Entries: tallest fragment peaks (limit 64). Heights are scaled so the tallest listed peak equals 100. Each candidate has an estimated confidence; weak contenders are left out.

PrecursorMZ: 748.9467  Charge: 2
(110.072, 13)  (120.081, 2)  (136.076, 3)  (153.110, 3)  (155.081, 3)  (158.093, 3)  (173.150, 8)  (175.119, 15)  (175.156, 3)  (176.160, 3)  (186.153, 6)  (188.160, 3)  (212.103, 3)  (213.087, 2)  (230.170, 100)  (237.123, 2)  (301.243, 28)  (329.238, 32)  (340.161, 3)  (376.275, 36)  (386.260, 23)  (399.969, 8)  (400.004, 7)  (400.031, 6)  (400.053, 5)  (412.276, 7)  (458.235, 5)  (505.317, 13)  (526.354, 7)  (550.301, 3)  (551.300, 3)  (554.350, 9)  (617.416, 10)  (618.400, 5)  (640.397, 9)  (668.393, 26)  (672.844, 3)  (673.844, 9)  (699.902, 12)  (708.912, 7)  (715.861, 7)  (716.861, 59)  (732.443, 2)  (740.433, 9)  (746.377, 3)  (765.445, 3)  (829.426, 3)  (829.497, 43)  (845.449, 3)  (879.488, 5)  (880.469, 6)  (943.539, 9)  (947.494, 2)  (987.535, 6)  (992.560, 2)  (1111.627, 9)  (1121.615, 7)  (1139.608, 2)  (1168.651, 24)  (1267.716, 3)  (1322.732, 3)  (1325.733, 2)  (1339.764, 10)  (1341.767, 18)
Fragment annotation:
m/z 376.28: y1 +K[TMT6plex]
m/z 505.32: y2 +Q[Deamidated]
m/z 618.40: y3 +L
m/z 732.44: y4 +N
m/z 829.50: y5 +P
m/z 943.54: y6 +N
m/z 1111.63: y8 +PA
m/z 1168.65: y9 +G
m/z 329.24: b1 +[TMT6plex]-V
m/z 386.26: b2 +G
m/z 554.35: b4 +PA
m/z 668.39: b5 +N
m/z 765.45: b6 +P
m/z 879.49: b7 +N
m/z 1121.62: b9 +LQ[Deamidated]
m/z 301.24: a1
m/z 526.35: a4
m/z 640.40: a5
m/z 740.43: parent-NH3(2+)
m/z 155.08: internal GP
m/z 212.10: internal NP
m/z 340.16: internal GPAN
m/z 230.17: whole tag
Best hit: [TMT6plex]-VGPANPNLQ[Deamidated]K[TMT6plex]
Match confidence: almost certain
Modifications: a TMT 6/10/11-plex tag on the N-terminus, deamidation on Q9 and a TMT 6/10/11-plex tag on K10 | Molecular formula: C61[13C]8H115N15[15N]2O19 | Monoisotopic mass: 1495.8764 Da | Backbone bonds with an ion: 8 of 9 | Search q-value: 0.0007 | From protein: Carbonic anhydrase 1 (Ca1, B0BNN3) | Location: 151-160 | Organism: Rattus norvegicus | Stretches of unproven order: P3-A4

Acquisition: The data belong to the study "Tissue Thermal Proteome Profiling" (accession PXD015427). The sample comes from Rattus norvegicus. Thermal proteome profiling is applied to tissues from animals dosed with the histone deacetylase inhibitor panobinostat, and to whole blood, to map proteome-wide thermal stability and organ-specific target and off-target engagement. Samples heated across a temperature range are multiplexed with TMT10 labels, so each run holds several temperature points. Heated tissue or blood lysates processed with modified SP3, trypsin digestion, TMT10 labelling; shotgun LC-MS/MS on Q Exactive and Orbitrap Fusion Lumos. Digestion: trypsin. The fragmentation method was HCD.